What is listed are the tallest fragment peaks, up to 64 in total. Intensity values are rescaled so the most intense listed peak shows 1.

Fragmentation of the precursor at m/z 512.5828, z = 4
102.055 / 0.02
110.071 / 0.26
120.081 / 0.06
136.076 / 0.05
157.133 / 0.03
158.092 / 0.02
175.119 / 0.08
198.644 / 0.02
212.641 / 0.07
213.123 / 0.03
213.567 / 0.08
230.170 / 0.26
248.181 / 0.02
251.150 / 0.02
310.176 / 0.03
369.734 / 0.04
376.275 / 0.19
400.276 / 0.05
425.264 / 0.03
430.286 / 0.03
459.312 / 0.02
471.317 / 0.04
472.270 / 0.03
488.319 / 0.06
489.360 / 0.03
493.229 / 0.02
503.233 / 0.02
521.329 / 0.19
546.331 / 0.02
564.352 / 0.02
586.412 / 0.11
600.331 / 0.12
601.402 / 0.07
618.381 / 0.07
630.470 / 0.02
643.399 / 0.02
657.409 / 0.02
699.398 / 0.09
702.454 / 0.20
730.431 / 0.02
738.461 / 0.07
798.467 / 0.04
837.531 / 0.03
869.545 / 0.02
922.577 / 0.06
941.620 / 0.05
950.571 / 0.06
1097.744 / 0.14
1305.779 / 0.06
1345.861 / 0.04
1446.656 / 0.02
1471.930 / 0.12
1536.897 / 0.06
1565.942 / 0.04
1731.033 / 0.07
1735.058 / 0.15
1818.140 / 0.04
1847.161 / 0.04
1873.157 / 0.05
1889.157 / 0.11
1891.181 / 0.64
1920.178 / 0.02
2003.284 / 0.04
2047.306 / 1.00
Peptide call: [+229.1629]-K[+229.1629]DFTPGK[+229.1629]PLK[+229.1629]
Est. probability: 0.99
Chemical formula: C85[13C]16H167N17[15N]4O22
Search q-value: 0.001
From protein: Aconitate hydratase, mitochondrial (ACO2, Q99798)
Residues: 730-739
Organism: Homo sapiens
Specificity: one end was not made by the enzyme
Residues whose order the peaks leave open: K1-D2, P5-K7
Matched peaks: 120.08 = imm F | 230.17 = tag ion | 376.28 = y1 | 425.26 = b3^2 | 489.36 = y2 | 586.41 = y3 | 702.45 = b2 | 922.58 = a4 | 950.57 = b4 | 1097.74 = y6 | 1345.86 = y8 | 2047.31 = parent

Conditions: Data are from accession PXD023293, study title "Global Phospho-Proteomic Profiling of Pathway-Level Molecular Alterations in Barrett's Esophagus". This sample is of Homo sapiens origin. Experimental condition: material: esophageal biopsy; multiplexed: Barrett's esophagus, paired adjacent normal and non-Barrett's control biopsies. For digestion, trypsin was used. The measurements were made on Q Exactive HF-X. Peaks come from MaxQuant's processed lists, in which most multiply charged fragments are given as 1+.